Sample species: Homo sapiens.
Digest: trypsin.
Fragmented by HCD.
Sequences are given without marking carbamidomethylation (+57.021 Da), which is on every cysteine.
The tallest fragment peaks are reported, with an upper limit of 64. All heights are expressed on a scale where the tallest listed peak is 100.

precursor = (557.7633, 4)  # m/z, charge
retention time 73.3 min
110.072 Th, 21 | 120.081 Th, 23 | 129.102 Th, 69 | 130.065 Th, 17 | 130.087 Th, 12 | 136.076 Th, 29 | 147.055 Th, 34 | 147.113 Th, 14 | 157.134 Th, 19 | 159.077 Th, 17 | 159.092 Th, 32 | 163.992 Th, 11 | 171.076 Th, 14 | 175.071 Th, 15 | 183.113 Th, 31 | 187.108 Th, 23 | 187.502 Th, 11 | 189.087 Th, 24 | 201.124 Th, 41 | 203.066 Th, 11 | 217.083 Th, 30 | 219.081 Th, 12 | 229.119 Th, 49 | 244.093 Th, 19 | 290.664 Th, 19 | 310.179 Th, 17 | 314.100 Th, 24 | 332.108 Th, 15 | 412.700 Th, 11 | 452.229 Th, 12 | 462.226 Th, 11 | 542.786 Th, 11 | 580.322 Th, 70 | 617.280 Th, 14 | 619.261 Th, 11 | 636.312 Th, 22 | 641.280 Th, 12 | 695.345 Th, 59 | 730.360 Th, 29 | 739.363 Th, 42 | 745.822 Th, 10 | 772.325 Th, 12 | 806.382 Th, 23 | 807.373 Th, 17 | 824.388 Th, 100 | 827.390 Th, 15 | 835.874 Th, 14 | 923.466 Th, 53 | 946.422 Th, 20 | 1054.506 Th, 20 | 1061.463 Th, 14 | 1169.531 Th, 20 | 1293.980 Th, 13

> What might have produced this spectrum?
- LDSELKNMQDMVEDYRNK (confident)

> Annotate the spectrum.
129.10 [y1-H2O] | 130.09 [y1-NH3] | 136.08 [imm(Y)] | 147.11 [y1] | 175.07 [int DS-CO] | 189.09 [int SE-CO] | 201.12 [a2] | 203.07 [int DS] | 217.08 [int SE] | 229.12 [b2] | 244.09 [int QD] | 290.66 [y4++] | 314.10 [int DSE-H2O] | 332.11 [int DSE] | 412.70 [y6++] | 462.23 [y7++] | 580.32 [y4] | 695.35 [y5] | 806.38 [y6-H2O] | 807.37 [y6-NH3] | 824.39 [y6] | 835.87 [y13++] | 923.47 [y7] | 1054.51 [y8] | 1169.53 [y9]